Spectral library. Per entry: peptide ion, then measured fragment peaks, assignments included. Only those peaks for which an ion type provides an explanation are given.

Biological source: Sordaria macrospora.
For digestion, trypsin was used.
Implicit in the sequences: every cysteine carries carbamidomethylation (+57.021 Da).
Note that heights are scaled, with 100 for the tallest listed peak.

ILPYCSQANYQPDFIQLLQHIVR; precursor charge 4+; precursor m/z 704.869
213.087 | 20 <internal-PD>;
227.175 | 18 <b2>;
233.129 | 10 <internal-PY-28>;
261.124 | 4 <internal-PY>;
274.186 | 5 <y2>;
292.129 | 9 <internal-YQ>;
360.154 | 26 <internal-PDF>;
387.271 | 5 <y3>;
421.156 | 19 <internal-PYC>;
473.240 | 6 <internal-PDFI>;
524.328 | 18 <y4>;
636.241 | 14 <internal-PYCSQ>;
652.387 | 26 <y5>;
707.278 | 11 <internal-PYCSQA>;
731.423 | 3 <y12-17(2+)>;
765.469 | 35 <y6>;
795.446 | 12 <y13-17(2+)>;
878.559 | 38 <y7>;
1006.617 | 60 <y8>;
1119.680 | 8 <y9>;
1266.755 | 10 <y10>;
1478.836 | 100 <y12>
Reliability: high, 99%

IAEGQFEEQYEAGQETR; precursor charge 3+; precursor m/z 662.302
157.132 | 10 <a2>;
175.119 | 10 <y1>;
185.128 | 17 <b2>;
186.087 | 14 <internal-GQ>;
201.087 | 6 <internal-AE>;
240.098 | 9 <internal-EQ-18>;
258.108 | 12 <internal-EQ>;
265.118 | 12 <internal-YE-28>;
276.166 | 27 <y2>;
277.117 | 12 <internal-FE>;
293.114 | 18 <internal-YE>;
297.119 | 9 <internal-EGQ-18>;
315.131 | 11 <internal-EGQ>;
386.168 | 5 <internal-AEGQ>;
405.208 | 13 <y3>;
406.160 | 7 <internal-FEE>;
499.249 | 13 <b5>;
533.265 | 15 <y4>;
534.215 | 8 <internal-QFEE>;
590.289 | 94 <y5>;
646.316 | 10 <b6>;
772.363 | 19 <y7-18>;
775.367 | 16 <b7>;
790.368 | 100 <y7>;
904.400 | 11 <b8>;
953.432 | 63 <y8>;
1014.446 | 5 <b9-18>;
1032.461 | 33 <b9>;
1064.458 | 5 <y9-17>;
1195.534 | 5 <b10>
Reliability: high, 99%

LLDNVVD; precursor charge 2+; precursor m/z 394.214
72.081 | 100 <imm. V>;
86.097 | 16 <imm. L/I>;
88.040 | 8 <imm. D>;
116.034 | 5 <y1-18>;
134.045 | 28 <y1>;
199.180 | 6 <a2>;
214.118 | 3 <internal-NV>;
227.175 | 7 <b2>;
230.077 | 7 <internal-DN>;
233.112 | 5 <y2>;
329.145 | 14 <internal-DNV>;
342.203 | 3 <b3>;
343.160 | 6 <internal-LDN>;
428.252 | 2 <a4>;
439.220 | 1 <b4-17>;
442.229 | 9 <internal-LDNV>;
456.244 | 14 <b4>;
527.317 | 6 <a5>;
538.285 | 3 <b5-17>;
555.312 | 11 <b5>
Reliability: high, 98%

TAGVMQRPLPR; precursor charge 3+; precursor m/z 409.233
86.096 | 4 <imm. L/I>;
101.071 | 11 <imm. Q>;
104.053 | 5 <imm. M>;
112.087 | 2 <imm. R-17>;
129.102 | 9 <internal-GV-28>;
145.097 | 56 <a2>;
157.096 | 2 <internal-GV>;
173.092 | 18 <b2>;
175.118 | 6 <y1>;
230.113 | 4 <b3>;
255.145 | 6 <y2-17>;
260.107 | 1 <internal-MQ>;
272.172 | 4 <y2>;
440.741 | 3 <y7-17(2+)>;
482.310 | 15 <y4>;
498.793 | 8 <y8(2+)>;
527.303 | 100 <y9(2+)>;
621.384 | 4 <y5-17>;
749.438 | 6 <y6-17>;
880.478 | 10 <y7-17>;
1124.634 | 53 <y10>
Reliability: high, 99%

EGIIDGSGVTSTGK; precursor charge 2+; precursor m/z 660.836
129.102 | 3 <y1-18>;
147.113 | 1 <y1>;
169.060 | 6 <b2-18>;
187.071 | 33 <b2>;
201.124 | 3 <internal-VT>;
204.135 | 6 <y2>;
229.118 | 5 <internal-ID>;
272.159 | 8 <a3>;
282.145 | 8 <b3-18>;
300.155 | 37 <b3>;
305.182 | 6 <y3>;
385.245 | 5 <a4>;
392.213 | 12 <y4>;
395.227 | 5 <b4-18>;
413.243 | 1 <b4>;
493.261 | 23 <y5>;
511.260 | 1 <y11(2+)>;
567.281 | 2 <b6-18>;
592.327 | 3 <y6>;
649.350 | 18 <y7>;
736.380 | 11 <y8>;
775.394 | 2 <y9-18>;
793.404 | 64 <y9>;
890.418 | 13 <y10-18>;
908.430 | 100 <y10>;
1003.503 | 3 <y11-18>;
1021.513 | 69 <y11>
Reliability: high, 99%